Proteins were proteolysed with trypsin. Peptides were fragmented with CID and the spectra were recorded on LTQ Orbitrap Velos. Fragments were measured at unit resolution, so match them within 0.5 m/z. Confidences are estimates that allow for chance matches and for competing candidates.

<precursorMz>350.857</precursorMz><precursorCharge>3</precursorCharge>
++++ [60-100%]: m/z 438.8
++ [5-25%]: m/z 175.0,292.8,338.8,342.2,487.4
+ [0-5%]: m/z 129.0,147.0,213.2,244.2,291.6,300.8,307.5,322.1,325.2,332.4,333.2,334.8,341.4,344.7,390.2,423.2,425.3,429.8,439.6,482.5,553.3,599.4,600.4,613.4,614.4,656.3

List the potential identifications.
SSPDKLTFR, probability 99%

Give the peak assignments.
a2 = 147.0 | y1 or b2 = 175.0 | y7³⁺ = 292.8 | y2 = 322.1 | y3 = 423.2 | y7²⁺ or b8²⁺ = 438.8

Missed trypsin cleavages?
missed=1; after K5.